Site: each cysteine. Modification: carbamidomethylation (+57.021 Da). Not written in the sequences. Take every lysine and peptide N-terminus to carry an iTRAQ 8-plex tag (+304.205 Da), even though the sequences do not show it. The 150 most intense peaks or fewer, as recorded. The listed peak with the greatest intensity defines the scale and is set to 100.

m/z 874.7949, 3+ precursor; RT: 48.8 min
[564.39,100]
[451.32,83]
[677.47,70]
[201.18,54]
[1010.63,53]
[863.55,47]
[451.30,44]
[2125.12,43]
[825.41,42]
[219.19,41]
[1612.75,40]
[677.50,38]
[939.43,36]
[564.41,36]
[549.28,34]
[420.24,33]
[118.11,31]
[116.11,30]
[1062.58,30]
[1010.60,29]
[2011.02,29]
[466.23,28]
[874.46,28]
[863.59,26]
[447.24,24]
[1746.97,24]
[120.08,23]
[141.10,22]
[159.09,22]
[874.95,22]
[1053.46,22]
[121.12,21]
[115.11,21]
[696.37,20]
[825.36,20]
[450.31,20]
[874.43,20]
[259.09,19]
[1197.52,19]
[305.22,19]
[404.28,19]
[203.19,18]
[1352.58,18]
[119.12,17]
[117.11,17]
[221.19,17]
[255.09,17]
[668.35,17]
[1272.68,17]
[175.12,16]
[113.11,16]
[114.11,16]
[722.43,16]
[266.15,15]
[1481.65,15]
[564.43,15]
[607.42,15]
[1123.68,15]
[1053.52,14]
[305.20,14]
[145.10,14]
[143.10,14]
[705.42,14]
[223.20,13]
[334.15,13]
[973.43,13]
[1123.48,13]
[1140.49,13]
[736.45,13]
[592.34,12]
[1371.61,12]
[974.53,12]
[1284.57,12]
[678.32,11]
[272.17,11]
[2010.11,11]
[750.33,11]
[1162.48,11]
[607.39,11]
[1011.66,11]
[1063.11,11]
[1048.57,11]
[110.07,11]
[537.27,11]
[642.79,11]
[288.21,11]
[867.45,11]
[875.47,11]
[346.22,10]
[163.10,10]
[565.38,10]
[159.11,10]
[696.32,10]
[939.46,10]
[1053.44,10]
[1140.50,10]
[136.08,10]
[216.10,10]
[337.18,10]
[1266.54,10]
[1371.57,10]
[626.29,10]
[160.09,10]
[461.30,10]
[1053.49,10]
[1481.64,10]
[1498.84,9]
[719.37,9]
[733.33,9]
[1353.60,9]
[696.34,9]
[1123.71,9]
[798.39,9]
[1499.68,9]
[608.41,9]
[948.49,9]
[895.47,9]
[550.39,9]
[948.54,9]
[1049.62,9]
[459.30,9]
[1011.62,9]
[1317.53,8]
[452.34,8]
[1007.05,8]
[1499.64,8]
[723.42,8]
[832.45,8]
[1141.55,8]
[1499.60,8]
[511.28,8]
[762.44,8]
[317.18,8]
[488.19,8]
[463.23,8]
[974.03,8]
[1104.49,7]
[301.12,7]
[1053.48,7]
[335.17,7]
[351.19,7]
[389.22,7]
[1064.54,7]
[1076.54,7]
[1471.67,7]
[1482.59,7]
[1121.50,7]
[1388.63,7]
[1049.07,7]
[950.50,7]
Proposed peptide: DEFENNSGSSQIFWLLK
Estimated confidence: almost certain, 99%
Other contenders: none
PTMs: only the fixed ones; Molecular formula: C105[13C]14H180N28[15N]2O36; Calculated monoisotopic mass: 2621.3587 Da; Explained intensity: 33%; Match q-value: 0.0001; Observed mass: 2621.363 Da
Peak assignments: reporter (113.11) | reporter (114.11) | reporter (115.11) | reporter (116.11) | reporter (117.11) | reporter (118.11) | reporter (119.12) | reporter (121.12) | imm(W) (159.09) | int. QIF (389.22) | b1 (420.24) | int. IFW (447.24) | y1 (451.32) | b2 (549.28) | y2 (564.39) | a3 (668.35) | b3 (696.34) | b4 (825.41) | y4 (863.55) | b5 (939.43) | y5 (1010.63) | b6 (1053.49) | b7-NH3 (1123.48) | y6 (1123.71) | b7 (1140.50) | b8 (1197.52) | b9-H2O (1266.54) | b9 (1284.57) | b10 (1371.61) | b11-H2O (1481.65) | b11 (1499.68) | b12 (1612.75)

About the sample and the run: Origin (species): Arachis hypogaea. Sample details: run type: fraction series; material: shell; extract: high-pH reversed-phase peptide fraction; itraq channels: mixed treatment conditions. The proteins underwent trypsin digestion. The mass spectrometer used for acquisition was TripleTOF 5600.